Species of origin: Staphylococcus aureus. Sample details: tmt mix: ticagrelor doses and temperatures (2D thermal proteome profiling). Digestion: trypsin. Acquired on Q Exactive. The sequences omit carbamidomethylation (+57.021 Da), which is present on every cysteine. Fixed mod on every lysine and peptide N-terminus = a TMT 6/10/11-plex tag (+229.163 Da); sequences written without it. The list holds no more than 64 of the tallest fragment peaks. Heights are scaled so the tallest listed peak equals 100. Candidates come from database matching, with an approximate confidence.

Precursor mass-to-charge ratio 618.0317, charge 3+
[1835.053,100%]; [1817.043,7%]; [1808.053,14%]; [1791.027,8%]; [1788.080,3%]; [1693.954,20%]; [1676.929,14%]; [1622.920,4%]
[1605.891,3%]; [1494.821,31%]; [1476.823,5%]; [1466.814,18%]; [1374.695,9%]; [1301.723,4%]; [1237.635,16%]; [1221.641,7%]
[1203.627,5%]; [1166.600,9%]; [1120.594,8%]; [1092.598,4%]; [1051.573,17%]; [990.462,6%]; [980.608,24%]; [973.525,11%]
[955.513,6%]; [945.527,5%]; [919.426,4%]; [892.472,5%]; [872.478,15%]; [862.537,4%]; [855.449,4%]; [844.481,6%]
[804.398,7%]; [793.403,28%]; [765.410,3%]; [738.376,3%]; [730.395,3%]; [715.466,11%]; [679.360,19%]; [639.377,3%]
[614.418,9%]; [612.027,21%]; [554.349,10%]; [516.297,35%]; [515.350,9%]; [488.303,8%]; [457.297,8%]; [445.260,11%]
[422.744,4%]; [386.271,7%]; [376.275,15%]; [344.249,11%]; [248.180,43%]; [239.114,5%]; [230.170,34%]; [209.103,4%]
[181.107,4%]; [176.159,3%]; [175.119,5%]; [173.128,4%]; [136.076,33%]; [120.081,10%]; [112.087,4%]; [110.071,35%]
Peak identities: 376.275 -> y1+, 980.608 -> y6+, 1466.814 -> y12+, 386.271 -> b1+, 872.478 -> b7+, 973.525 -> b8+, 1120.594 -> b9+, 1221.641 -> b10+, 1476.823 -> b12+, 515.350 -> y2-NH3+, 614.418 -> y3-NH3+, 715.466 -> y4-NH3+, 862.537 -> y5-NH3+, 639.377 -> b5-NH3+, 855.449 -> b7-NH3+, 955.513 -> b8-H2O+, 1203.627 -> b10-H2O+, 730.395 -> b12-NH3++, 844.481 -> a7+, 945.527 -> a8+, 1092.598 -> a9+, 612.027 -> precursor-H2O+++, 112.087 -> imm(R-NH3), 120.081 -> imm(F), 230.170 -> tag ion
Top hit: RGGGVSETFTVRK (firm)
Mods: only the fixed ones
Molecular formula: C75[13C]8H140N22[15N]2O23
Cleavages seen: 6 of 12
From protein: Large ribosomal subunit protein bL19 (rplS, P66082)
Position in protein: 53-65
Measured neutral mass: 1851.073 Da